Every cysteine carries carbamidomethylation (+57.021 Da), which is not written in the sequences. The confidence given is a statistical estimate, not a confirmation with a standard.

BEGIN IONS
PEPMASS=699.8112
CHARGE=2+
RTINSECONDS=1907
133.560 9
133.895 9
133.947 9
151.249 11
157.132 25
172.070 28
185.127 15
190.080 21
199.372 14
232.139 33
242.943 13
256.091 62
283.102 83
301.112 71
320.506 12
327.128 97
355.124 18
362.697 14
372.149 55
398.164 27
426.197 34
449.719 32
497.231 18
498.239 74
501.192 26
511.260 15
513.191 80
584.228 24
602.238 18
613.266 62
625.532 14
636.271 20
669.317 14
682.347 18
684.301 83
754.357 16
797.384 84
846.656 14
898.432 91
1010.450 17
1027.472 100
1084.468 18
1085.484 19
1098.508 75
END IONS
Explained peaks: y9 (1027.47), y8 (898.43), y7 (797.38), y6 (684.30), b3-H2O (283.10), y10 (1098.51), y4 (498.24), b3 (301.11), y5 (613.27), b4 (372.15), y2 (232.14), y8++ (449.72), b5 (501.19), internal LA-CO (157.13), b6-H2O (584.23), b4-NH3 (355.12), b6 (602.24), y9-NH3 (1010.45), internal LA (185.13)
Candidate: [Formyl]-SGQAETLADHEGR
Reliability: moderate
Other contenders: S[Formyl]GQAETLADHEGR - very weak

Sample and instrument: The enzyme used for digestion was trypsin. Note that the data were acquired on Orbitrap Fusion Lumos with HCD fragmentation.